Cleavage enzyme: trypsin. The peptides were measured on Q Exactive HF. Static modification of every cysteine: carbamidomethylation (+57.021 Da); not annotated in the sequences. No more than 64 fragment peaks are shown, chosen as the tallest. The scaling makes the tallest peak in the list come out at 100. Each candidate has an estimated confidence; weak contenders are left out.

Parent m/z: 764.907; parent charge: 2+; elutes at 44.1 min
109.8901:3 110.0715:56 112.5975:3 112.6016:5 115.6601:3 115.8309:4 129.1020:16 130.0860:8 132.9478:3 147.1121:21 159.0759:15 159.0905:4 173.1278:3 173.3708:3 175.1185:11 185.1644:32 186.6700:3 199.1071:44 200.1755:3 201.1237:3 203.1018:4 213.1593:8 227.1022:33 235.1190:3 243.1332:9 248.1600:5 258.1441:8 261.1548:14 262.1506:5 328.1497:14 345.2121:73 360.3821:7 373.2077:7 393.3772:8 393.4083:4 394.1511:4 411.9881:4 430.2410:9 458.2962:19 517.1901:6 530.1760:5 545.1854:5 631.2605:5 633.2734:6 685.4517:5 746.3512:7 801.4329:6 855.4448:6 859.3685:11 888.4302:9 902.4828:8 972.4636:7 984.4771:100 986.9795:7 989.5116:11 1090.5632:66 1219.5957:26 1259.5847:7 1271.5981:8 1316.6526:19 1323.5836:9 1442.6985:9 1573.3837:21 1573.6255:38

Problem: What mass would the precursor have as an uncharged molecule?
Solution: Mass (neutral) 1527.799 Da, computed as (m/z − 1.00728) × 2.

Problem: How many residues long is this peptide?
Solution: Its length is 14 residues.

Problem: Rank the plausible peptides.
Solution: IVPETSTDEVLPTK
Assignment confidence: 99%

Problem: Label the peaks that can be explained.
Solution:
mz,ion
147.11,y1
248.16,y2
345.21,y3
458.30,y4
801.43,y7
902.48,y8
989.51,y9
1090.56,y10
1219.60,y11
1316.65,y12
213.16,b2
129.10,y1-H2O
130.09,y1-NH3
185.16,a2
328.15,internal-PET

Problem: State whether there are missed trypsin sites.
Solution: There are none.

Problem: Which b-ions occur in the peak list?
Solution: b2.

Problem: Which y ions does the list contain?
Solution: y1, y2, y3, y4, y7, y8, y9, y10, y11 and y12.